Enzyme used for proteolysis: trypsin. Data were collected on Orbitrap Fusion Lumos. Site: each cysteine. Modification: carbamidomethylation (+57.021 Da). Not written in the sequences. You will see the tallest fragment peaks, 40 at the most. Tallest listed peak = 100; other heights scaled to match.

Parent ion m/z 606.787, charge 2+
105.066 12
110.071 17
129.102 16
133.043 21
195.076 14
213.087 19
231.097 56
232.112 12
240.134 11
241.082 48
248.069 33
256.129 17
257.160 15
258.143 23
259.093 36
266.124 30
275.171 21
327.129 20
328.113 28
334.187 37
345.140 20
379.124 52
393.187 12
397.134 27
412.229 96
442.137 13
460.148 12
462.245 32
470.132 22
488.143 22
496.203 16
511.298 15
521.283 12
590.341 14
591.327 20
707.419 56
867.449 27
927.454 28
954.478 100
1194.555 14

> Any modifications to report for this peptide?
No, there is none to report.

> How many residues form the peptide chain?
10 residues.

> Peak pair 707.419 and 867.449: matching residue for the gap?
The spacing of 160.030 matches cysteine (C) with carbamidomethylation, whose residue mass is 160.031.

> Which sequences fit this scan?
EESCVPVHQK
Estimated probability: 0.99
Not ruled out: none

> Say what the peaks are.
mz,ion
954.478,y(8)
412.229,y(3)
707.419,y(6)
231.097,a(2)
241.082,b(2)-18
334.187,int. PVH
259.093,b(2)
248.069,int. SC
462.245,int. PVHQ
266.124,int. HQ
328.113,b(3)-18
867.449,y(7)
258.143,y(2)-17
488.143,b(4)-18
133.043,immonium C(cam)
275.171,y(2)
591.327,y(5)-17
110.071,immonium H
129.102,y(1)-18
257.160,y(2)-18
511.298,y(4)

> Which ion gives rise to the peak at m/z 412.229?
You are looking at y(3) at m/z 412.229, which corresponds to the last 3 residues (HQK), charge 1+.

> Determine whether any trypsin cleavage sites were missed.
Missed sites: 0.

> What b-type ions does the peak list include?
b2.

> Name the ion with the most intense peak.
m/z 954.478: y(8), the last 8 residues (SCVPVHQK), charge 1+.